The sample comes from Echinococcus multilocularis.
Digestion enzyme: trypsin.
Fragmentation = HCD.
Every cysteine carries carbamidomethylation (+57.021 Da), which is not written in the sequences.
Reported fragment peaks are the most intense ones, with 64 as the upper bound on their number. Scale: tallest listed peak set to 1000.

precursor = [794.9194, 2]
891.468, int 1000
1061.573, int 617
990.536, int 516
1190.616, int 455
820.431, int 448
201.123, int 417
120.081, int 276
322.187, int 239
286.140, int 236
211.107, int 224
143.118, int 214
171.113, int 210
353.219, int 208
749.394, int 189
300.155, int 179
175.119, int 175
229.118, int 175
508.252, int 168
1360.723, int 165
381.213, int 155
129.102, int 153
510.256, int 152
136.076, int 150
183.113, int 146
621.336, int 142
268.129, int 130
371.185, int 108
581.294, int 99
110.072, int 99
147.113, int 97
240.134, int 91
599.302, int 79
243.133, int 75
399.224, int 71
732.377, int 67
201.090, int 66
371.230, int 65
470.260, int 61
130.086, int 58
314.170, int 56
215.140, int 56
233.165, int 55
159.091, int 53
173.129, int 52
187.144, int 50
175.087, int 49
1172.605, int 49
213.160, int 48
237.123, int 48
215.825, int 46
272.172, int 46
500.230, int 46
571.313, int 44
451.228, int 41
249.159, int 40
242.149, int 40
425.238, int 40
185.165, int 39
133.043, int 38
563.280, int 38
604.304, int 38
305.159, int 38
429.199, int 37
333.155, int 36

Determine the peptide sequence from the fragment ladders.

Since the precursor at m/z 794.9194 has charge 2+, its neutral mass is 1587.824 Da.

y ladder (C-terminus first), start = water + proton (19.018):
y1 175.119: +156.101 = R
y2 322.187: +147.068 = F
y3 451.228: +129.041 = E
y4 508.252: +57.024 = G
y5 621.336: +113.084 = L/I
y6 749.394: +128.058 = Q
y7 820.431: +71.037 = A
y8 891.468: +71.037 = A
y9 990.536: +99.068 = V
y10 1061.573: +71.037 = A
y11 1190.616: +129.043 = E
y13 1360.723: +170.107 = a gap that may be A + V, or G + L/I (this step gives no order)
Step from the final y ion to the whole peptide (MH+): 228.11 = a gap that may be D + L/I, or E + V, or M + P (this step gives no order)

With a proton (1.007) as the starting point, the b ladder from the N-terminus reads:
b2 229.118: +228.111 = a gap that may be D + L/I, or E + V, or M + P (this step gives no order)
b3 286.140: +57.022 = G
b4 399.224: +113.084 = L/I
b6 599.302: +200.078 = a gap that may be A + E (this step gives no order)

Putting the steps together: [228.111]GLEAVAAQLGEFR. This is not a full sequence. L is written for L/I.

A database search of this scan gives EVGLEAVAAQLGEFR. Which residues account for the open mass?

The gap of 228.111 is EV, calculated 228.111.
Peptide mass: 1587.826 Da (calculated).

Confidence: 99%
Fragment annotation:
ion	m/z
imm F	120.081
int(GL-CO)	143.118
int(GL)	171.113
y1	175.119
a2	201.123
b2-H2O	211.107
int(LE-CO)	215.140
b2	229.118
int(QL)	242.149
int(LE)	243.133
b3-H2O	268.129
b3	286.140
int(GLE)	300.155
y2-NH3	305.159
int(LEA)	314.170
y2	322.187
a4	371.230
b4-H2O	381.213
b4	399.224
y3	451.228
y4	508.252
b5-H2O	510.256
b6-H2O	581.294
b6	599.302
y5-NH3	604.304
y5	621.336
y6	749.394
y7	820.431
y8	891.468
y9	990.536
y10	1061.573
y11-H2O	1172.605
y11	1190.616
y13	1360.723